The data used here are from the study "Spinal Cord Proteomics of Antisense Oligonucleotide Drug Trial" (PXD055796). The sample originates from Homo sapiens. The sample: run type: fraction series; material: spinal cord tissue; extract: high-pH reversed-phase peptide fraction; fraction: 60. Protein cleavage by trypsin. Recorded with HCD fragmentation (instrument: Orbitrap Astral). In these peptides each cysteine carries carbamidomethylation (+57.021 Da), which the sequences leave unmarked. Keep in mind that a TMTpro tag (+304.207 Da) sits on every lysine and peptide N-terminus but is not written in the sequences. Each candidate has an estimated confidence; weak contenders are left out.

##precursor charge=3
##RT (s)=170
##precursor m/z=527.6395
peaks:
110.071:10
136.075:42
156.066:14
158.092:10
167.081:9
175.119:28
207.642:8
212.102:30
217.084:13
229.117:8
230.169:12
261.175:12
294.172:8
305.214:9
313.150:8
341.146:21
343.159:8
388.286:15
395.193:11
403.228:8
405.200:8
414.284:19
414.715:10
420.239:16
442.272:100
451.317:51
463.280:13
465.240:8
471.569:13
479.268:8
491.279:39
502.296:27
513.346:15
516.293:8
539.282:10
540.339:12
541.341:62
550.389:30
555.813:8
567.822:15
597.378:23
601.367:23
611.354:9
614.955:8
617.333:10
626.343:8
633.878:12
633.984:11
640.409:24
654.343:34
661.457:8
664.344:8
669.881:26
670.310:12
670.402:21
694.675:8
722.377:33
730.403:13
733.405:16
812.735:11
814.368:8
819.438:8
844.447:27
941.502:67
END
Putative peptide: HVVPNEVVVQ[+0.9840]R 98%
Mods: deamidation on Q10 | Calculated monoisotopic mass: 1579.9007 Da | Intensity explained: 41% | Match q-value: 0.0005 | Measured neutral mass: 1579.897 Da | Residues the ladder does not order: V9-Q10
Peak assignments: Imm-H = 110.07, y1-NH3+ = 158.09, y1+ = 175.12, whole tag = 305.21, internal PNE = 341.15, internal NEV = 343.16, y3+ = 403.23, a1+ = 414.28, b1+ = 442.27, y4+ = 502.30, a2+ = 513.35, internal PNEVV = 539.28, b2+ = 541.34, y5+ = 601.37, b3+ = 640.41, y6+ = 730.40, y7+ = 844.45, y8+ = 941.50